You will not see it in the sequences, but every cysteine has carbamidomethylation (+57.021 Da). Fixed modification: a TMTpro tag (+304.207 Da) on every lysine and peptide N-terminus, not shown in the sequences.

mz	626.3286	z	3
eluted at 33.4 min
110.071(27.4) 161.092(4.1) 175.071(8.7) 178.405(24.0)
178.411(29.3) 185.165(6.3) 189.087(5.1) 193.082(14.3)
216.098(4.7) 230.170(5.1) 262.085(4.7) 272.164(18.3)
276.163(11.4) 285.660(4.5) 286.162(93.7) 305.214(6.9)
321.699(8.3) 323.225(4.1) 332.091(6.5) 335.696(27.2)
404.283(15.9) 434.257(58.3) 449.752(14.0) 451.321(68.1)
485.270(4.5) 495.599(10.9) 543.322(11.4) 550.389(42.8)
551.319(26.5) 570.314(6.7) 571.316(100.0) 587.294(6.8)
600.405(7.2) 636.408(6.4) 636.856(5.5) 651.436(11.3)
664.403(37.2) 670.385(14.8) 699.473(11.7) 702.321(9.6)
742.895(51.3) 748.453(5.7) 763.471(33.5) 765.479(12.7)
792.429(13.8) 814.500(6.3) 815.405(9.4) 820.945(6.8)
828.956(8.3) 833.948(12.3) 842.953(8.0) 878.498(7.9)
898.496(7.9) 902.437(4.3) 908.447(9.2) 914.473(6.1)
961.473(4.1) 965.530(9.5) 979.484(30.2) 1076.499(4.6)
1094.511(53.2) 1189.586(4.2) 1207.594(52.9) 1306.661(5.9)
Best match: EHVIDAFRPDVTSS (very strong)
PTMs: only the fixed ones | Molecular formula: C76[13C]7H130N20[15N]2O27 | Precursor mass error: -0.6 ppm | Share of listed intensity explained: 57% | Cleavages seen: 10 of 13 | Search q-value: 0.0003 | Order not fixed by the main ion series: F7-R8, P9-D10
Identified fragments: b2 571.316, b2^2 286.162, b1 434.257, y10 1094.511, y11 1207.594, b10^2 742.895, y9 979.484, imm. H 110.071, b3^2 335.696, b3 670.385, y2 193.082, b5^2 449.752, b11^2 792.429, b12-H2O^2 833.948, a2 543.322, y8 908.447, y2-H2O 175.071, b12^2 842.953, b5 898.496, intact tag 305.214, y12 1306.661, b8^2 636.856, int(TS) 189.087, y10-H2O 1076.499, b6^2 485.270, y11-H2O 1189.586, int(TS-CO) 161.092, y9-H2O 961.473

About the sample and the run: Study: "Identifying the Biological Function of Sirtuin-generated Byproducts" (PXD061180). The sample was taken from Homo sapiens. The sample: strain: HCT116; material: cell lysate; extract: soluble fraction after 48-58 °C heat gradient; multiplexed treatments: water control, O-acetyl-ADP-ribose, ADP-ribose, nicotinamide, NAD, AMP (1 mM each). The digestion used trypsin. How were the spectra acquired? On Orbitrap Fusion Lumos, using HCD.